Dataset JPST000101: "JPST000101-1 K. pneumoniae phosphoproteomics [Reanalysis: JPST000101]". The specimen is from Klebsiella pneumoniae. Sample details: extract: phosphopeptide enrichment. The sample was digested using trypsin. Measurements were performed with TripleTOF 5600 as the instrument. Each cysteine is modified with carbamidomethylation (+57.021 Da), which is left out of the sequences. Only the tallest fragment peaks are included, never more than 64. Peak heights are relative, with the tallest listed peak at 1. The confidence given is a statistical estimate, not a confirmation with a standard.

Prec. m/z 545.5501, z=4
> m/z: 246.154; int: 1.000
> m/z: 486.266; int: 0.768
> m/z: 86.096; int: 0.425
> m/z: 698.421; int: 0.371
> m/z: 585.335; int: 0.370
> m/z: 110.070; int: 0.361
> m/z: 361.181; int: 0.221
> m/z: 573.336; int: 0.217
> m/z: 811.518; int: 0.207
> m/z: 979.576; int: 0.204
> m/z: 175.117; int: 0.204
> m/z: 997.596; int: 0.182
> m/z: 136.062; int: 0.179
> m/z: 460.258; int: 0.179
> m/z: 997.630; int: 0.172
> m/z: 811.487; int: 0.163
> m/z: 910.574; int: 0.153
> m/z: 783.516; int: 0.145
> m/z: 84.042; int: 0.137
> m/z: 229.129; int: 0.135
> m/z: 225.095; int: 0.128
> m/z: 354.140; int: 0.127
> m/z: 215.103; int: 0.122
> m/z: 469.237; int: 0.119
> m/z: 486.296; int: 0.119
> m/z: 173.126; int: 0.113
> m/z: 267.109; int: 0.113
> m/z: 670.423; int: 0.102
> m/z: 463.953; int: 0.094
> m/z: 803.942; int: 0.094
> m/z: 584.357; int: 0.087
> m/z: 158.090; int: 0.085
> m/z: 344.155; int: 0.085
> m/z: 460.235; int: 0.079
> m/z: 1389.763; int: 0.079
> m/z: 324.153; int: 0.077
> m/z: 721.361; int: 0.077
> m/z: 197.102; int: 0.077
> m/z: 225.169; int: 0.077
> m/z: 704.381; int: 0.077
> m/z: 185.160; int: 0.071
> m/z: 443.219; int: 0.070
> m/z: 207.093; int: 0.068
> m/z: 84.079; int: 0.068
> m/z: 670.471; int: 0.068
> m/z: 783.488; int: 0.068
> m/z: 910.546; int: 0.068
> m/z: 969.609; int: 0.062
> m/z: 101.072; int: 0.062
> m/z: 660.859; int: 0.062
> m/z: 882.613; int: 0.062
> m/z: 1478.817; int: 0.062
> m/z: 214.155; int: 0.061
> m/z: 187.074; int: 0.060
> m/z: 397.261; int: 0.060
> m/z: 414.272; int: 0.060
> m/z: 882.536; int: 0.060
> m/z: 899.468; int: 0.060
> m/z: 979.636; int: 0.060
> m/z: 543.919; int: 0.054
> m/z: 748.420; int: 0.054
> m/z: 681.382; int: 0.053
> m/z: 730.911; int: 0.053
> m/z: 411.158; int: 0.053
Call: RLTDVLLVSHEGSAQIVDAR
Estimated confidence: fairly high
Other candidates: none close
Elemental formula: C93H159N29O31 | Order not shown by the fragments: R1-D4, H10-G12
Matched peaks:
y2	246.15
b4	486.27
immonium L/I	86.10
b6	698.42
b5	585.34
immonium H	110.07
y3	361.18
y5	573.34
b7	811.52
b9-H2O	979.58
y1	175.12
b9	997.60
y4	460.26
b8	910.57
y2-NH3	229.13
internal SHE	354.14
internal DV	215.10
b4-NH3	469.24
internal HE	267.11
a6	670.42
b15++	803.94
y1-NH3	158.09
y3-NH3	344.16
b13-H2O	1389.76
b13++	704.38
y4-NH3	443.22
a9	969.61
immonium Q	101.07
b12++	660.86
b14	1478.82
y9-NH3	899.47
b6-NH3	681.38
b14-H2O++	730.91